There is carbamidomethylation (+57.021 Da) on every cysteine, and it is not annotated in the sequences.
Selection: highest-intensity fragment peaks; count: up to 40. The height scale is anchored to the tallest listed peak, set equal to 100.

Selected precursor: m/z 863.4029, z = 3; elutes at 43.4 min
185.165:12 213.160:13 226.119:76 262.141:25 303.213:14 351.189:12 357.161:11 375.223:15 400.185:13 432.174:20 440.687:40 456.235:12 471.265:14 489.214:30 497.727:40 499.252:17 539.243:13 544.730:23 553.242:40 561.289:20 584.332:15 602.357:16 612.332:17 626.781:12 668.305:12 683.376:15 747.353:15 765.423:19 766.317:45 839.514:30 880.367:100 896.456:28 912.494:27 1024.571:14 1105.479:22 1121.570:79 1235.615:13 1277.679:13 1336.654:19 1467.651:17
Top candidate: RGHNEGDNPQFTNPQMYNLIDK
Assignment confidence: 99%
Modifications: none
Matched intensity: 72%
Bond coverage: 13 of 21
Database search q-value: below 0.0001
Fragment assignments: {"int PQ": 226.119, "y2": 262.141, "b3": 351.189, "int PQM": 357.161, "y3": 375.223, "b8-NH3++": 432.174, "b8++": 440.687, "b9++": 489.214, "b10-NH3++": 544.730, "b10++": 553.242, "y9++": 561.289, "y5": 602.357, "b11++": 626.781, "b12-H2O++": 668.305, "int PQMYNL": 747.353, "y6": 765.423, "b7": 766.317, "b8": 880.367, "y7": 896.456, "b10": 1105.479, "y9": 1121.570, "y10": 1235.615, "y11": 1336.654, "b13": 1467.651}

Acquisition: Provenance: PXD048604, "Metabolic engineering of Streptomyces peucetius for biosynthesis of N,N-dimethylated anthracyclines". This sample is of Streptomyces peucetius subsp. caesius origin. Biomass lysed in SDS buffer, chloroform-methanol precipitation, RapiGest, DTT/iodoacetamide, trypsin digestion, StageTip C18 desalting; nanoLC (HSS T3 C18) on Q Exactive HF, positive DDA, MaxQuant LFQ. Digestion of the proteins employed trypsin. Instrument and fragmentation method: Q Exactive HF, HCD.